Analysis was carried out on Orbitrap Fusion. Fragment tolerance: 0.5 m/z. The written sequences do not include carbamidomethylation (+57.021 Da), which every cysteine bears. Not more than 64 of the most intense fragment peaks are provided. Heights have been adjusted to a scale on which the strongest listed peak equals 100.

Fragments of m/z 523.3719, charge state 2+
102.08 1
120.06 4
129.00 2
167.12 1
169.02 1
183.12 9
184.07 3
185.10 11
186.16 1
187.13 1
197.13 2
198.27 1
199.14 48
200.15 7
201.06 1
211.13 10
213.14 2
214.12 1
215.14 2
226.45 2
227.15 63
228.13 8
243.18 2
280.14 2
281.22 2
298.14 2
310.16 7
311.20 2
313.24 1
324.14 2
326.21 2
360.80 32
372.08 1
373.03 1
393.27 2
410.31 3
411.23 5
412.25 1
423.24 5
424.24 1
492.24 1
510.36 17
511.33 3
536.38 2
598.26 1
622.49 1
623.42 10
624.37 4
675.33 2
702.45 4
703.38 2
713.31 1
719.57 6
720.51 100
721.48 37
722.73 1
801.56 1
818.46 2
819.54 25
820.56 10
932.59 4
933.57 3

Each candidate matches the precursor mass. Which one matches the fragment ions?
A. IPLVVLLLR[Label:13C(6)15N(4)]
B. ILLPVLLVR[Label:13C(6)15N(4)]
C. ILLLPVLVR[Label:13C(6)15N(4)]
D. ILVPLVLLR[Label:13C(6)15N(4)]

Option D: ILVPLVLLR[Label:13C(6)15N(4)].

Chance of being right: 0.99
Peaks accounted for: 185.10 is y_1+; 411.23 is y_3+; 510.36 is y_4+; 623.42 is y_5+; 720.51 is y_6+; 360.80 is y_6++; 819.54 is y_7+; 410.31 is y_7++; 932.59 is y_8+; 227.15 is b_2+; 326.21 is b_3+; 423.24 is b_4+; 536.38 is b_5+; 280.14 is y_2-H2O+; 702.45 is y_6-H2O+; 199.14 is a_2+; 412.25 is y_3+ M+1; 424.24 is b_4+ M+1; 511.33 is y_4+ M+1; 624.37 is y_5+ M+1; 721.48 is y_6+ M+1; 820.56 is y_7+ M+1